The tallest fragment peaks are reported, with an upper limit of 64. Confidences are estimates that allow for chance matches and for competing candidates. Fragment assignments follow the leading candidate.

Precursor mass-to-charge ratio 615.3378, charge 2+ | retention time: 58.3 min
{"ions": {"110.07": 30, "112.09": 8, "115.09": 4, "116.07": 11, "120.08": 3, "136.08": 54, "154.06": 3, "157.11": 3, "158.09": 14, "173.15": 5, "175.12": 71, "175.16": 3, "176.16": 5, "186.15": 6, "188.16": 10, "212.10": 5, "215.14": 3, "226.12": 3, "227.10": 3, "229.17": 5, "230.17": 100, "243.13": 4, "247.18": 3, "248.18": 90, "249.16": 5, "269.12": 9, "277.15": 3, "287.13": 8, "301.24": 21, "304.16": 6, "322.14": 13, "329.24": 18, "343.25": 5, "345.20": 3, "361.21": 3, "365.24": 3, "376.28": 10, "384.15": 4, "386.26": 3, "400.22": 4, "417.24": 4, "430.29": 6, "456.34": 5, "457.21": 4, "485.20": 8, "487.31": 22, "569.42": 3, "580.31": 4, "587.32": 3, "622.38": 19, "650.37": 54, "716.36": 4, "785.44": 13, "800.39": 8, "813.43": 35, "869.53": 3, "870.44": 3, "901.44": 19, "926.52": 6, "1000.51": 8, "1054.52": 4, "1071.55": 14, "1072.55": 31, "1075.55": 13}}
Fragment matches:
y1 +R: 175.12
y2 +E: 304.16
y3 +I: 417.24
y4 +Y: 580.31
y6 +GY: 800.39
y7 +T: 901.44
b1 +(+229.16)-V: 329.24
b2 +T: 430.29
b3 +G: 487.31
b4 +Y: 650.37
b5 +Y: 813.43
b6 +I: 926.52
y1-H2O: 157.11
y1-NH3: 158.09
y2-NH3: 287.13
y3-NH3: 400.22
a1: 301.24
a4: 622.38
a5: 785.44
int. IE-CO: 215.14
int. IE: 243.13
int. YI-CO: 249.16
int. YI: 277.15
int. TGY: 322.14
int. GYY: 384.15
int. TGYY: 485.20
imm R-NH3: 112.09
imm Y: 136.08
cleaved tag: 230.17
Peptide: (+229.16)-VTGYYIER
Reliability: 0.99
Modified residues: a TMT 6/10/11-plex tag on the N-terminus; Molecular formula: C54[13C]4H89N12[15N]O16; Share of listed intensity explained: 63%; Bonds covered: 7 of 7; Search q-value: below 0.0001; Protein match: Titin (TTN, A0A5F5PKC5); Residues: 31251-31258; Order taken from the database: none

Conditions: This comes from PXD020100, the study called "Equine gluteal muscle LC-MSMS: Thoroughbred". The sample is from Equus caballus. Sample details: strain: Thoroughbred; material: gluteus medius muscle; mixed groups: 5 RER-susceptible and 5 control horses in one TMT11 multiplex. Digestion enzyme: trypsin. Measured on Q Exactive HF.